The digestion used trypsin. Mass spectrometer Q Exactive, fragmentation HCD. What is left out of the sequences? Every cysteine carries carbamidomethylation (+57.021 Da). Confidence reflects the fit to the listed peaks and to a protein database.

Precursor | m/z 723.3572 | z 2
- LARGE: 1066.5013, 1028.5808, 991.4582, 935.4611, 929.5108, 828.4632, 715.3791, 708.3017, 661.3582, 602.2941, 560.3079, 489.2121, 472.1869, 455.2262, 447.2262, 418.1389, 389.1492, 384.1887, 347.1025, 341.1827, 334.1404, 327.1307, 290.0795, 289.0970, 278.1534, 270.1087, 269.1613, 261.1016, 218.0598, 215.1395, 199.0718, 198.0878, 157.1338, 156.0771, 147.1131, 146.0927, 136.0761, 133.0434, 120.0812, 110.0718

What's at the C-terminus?
That is histidine (H).

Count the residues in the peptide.
13 residues.

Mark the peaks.
mz,ion
156.0771,y1
269.1613,y2
384.1887,y3
455.2262,y4
602.2941,y5
715.3791,y6
828.4632,y7
929.5108,y8
1028.5808,y9
289.0970,b3
418.1389,b4
261.1016,a3
215.1395,internal TI
218.0598,internal GC
290.0795,internal CE
334.1404,internal FAD
347.1025,internal GCE
389.1492,internal CEV
447.2262,internal LFAD
110.0718,immonium H
120.0812,immonium F
133.0434,immonium C(cam)

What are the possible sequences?
AGCEVTILFADLH
Estimated confidence: near certain